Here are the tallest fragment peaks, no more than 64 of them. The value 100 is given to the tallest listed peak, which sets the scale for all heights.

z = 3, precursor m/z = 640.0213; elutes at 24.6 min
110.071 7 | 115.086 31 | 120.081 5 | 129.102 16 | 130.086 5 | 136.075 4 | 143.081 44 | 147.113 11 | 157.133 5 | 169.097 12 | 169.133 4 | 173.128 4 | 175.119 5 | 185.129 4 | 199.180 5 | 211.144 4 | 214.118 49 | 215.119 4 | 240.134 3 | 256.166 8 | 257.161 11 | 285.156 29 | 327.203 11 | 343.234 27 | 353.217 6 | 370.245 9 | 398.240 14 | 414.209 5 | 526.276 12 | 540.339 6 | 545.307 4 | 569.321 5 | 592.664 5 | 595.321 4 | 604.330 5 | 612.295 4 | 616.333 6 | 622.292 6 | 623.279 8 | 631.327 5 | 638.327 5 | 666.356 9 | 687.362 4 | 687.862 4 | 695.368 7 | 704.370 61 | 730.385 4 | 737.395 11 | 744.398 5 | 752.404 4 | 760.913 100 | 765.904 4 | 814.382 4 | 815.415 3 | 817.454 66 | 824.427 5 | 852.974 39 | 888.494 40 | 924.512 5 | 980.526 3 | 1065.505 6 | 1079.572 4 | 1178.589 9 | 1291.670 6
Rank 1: AAAALIEANIRHASGEPVK (0.99)
Calculated mass: 1917.0432 Da
Share of listed intensity explained: 77%
Bonds covered: 12 of 18
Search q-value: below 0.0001
Source protein: L-fucose isomerase (fucI, B2UN39)
Residues: 35-53
Precursor neutral mass: 1917.042 Da
Residues the ladder does not order: E7-A8, N9-I10, S14-E16, P17-V18
Peak identities:
- 147.11: y_1
- 343.23: y_3
- 616.33: y_6
- 687.36: y_7
- 824.43: y_8
- 980.53: y_9
- 604.33: y_11++
- 704.37: y_13++
- 760.91: y_14++
- 817.45: y_15++
- 852.97: y_16++
- 888.49: y_17++
- 592.66: y_17+++
- 143.08: b_2
- 214.12: b_3
- 285.16: b_4
- 398.24: b_5
- 129.10: y_1-H2O
- 130.09: y_1-NH3
- 595.32: y_11-H2O++
- 695.37: y_13-H2O++
- 752.40: y_14-NH3++
- 115.09: a_2
- 257.16: a_4
- 370.25: a_5
- 157.13: internal-AL-CO
- 185.13: internal-AL
- 256.17: internal-AAL
- 327.20: internal-AAAL
- 110.07: immonium H

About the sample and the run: organism=Akkermansia muciniphila ATCC BAA-835. Experimental condition: strain: MucT (ATCC BAA-835); material: cells; medium: basal medium; treatment: vehicle control; time: 21 h. The protease used was trypsin. The peptide ions were fragmented by HCD; the mass spectrometer was Orbitrap Exploris 480.